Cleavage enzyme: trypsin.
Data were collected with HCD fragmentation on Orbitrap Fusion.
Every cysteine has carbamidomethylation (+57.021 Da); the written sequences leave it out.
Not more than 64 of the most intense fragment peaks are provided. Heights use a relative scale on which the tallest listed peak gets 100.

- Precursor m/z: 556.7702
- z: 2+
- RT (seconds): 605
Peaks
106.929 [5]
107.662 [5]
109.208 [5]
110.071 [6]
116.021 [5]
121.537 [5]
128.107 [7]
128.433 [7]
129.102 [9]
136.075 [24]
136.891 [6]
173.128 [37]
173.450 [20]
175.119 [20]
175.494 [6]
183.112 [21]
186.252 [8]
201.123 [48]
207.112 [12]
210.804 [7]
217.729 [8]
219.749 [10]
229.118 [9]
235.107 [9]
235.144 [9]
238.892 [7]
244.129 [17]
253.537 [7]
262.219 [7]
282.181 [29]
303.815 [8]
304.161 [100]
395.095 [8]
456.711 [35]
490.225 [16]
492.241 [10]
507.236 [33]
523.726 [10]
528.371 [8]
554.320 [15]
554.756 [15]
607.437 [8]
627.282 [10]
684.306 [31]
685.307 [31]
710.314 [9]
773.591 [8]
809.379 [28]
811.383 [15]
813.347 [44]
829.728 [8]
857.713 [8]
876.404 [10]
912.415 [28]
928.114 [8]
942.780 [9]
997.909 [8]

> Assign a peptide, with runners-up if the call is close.
VTVEGHADER (99%)

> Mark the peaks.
[(110.071, "imm(H)"), (173.128, "a2"), (175.119, "y1"), (183.112, "b2-H2O"), (201.123, "b2"), (229.118, "VE internal"), (282.181, "b3-H2O"), (304.161, "y2"), (456.711, "y8^2"), (490.225, "y4"), (507.236, "y9^2"), (627.282, "y5"), (684.306, "y6"), (809.379, "b8"), (813.347, "y7"), (912.415, "y8")]